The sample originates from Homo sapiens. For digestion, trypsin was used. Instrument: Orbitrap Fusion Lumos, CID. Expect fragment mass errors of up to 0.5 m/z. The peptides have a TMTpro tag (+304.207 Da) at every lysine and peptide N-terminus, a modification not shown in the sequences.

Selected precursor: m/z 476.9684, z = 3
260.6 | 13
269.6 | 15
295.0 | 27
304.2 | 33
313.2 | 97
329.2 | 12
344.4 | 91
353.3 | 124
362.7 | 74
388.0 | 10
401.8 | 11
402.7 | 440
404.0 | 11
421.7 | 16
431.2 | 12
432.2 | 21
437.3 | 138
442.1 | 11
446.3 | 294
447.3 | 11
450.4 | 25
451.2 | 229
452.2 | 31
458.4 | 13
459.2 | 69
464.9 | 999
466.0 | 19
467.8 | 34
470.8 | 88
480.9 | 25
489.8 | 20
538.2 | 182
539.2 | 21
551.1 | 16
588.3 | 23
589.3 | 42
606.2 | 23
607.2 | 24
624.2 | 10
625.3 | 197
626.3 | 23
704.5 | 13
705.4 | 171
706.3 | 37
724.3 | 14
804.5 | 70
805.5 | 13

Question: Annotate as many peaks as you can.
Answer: 451.2 y1 +K | 538.2 y2 +S | 625.3 y3 +S | 313.2 y3²⁺ | 724.3 y4 +V | 362.7 y4²⁺ | 606.2 b3 +IST | 705.4 b4 +V | 353.3 b4²⁺ | 804.5 b5 +V | 402.7 b5²⁺ | 446.3 b6²⁺ +S | 489.8 b7²⁺ +S | 607.2 y3-H2O | 588.3 b3-H2O | 344.4 b4-H2O²⁺ | 437.3 b6-H2O²⁺ | 480.9 b7-H2O²⁺ | 470.8 parent-H2O³⁺ | 452.2 y1 M+1 | 539.2 y2 M+1 | 626.3 y3 M+1 | 706.3 b4 M+1 | 805.5 b5 M+1

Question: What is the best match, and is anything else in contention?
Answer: ISTVVSSK (confidence 0.99)

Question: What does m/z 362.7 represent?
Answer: What appears at m/z 362.7 is y4²⁺, namely the last 4 residues (VSSK), charge 2+.

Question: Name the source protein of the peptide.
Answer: Signal recognition particle 14 kDa protein (SRP14, P37108), residues 67 to 74.

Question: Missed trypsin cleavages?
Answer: Zero missed sites.